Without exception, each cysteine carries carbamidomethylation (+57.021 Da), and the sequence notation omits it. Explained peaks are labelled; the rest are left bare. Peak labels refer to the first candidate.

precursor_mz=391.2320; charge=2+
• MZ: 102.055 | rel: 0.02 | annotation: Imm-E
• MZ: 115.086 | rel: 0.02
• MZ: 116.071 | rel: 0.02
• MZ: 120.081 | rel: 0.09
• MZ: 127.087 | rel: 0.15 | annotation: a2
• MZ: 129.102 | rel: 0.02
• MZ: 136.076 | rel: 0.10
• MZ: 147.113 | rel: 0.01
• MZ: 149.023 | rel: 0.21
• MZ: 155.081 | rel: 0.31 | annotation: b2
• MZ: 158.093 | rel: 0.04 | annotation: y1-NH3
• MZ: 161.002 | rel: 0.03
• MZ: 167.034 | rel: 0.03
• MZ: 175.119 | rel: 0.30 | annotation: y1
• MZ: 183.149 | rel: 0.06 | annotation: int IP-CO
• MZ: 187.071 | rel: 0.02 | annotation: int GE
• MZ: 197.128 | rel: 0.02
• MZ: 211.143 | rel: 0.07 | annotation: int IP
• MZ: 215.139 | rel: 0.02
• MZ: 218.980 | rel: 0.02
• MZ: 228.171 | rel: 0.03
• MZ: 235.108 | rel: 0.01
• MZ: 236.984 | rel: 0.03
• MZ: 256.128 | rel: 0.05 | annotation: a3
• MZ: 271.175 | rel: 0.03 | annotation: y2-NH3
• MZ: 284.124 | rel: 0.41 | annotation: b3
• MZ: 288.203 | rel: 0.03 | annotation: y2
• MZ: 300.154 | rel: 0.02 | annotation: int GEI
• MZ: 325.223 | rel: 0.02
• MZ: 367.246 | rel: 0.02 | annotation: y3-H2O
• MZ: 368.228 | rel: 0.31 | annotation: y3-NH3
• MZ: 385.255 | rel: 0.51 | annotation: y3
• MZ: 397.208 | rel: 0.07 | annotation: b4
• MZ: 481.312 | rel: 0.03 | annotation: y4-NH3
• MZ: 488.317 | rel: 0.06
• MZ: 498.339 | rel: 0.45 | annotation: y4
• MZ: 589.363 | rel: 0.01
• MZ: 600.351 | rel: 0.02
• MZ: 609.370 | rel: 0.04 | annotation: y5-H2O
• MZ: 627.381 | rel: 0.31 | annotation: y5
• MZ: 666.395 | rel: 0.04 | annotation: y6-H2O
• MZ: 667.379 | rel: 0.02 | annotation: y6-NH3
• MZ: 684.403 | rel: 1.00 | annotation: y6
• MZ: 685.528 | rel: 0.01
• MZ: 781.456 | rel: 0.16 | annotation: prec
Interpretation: PGEIPLR
Posterior probability: 99%
Elemental formula: C35H60N10O10 | Theoretical neutral mass: 780.4494 Da | Precursor error: +0.1 ppm | Bond coverage: 6 of 6 | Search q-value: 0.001 | Protein match: Protein SLFN14 (SLFN14, P0C7P3) | Protein's organism: Homo sapiens | Observed mass: 780.449 Da

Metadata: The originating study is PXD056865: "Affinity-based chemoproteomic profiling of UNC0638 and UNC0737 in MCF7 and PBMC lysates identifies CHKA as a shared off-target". The material is from Homo sapiens. Conditions of this sample: strain: peripheral blood mononuclear cells; material: whole cell lysate; extract: affinity pull-down on immobilised UNC0965 (biotinylated UNC0638). The digesting enzyme was trypsin. Instrument: Q Exactive. Note that fragments of known charge are reported as if singly charged.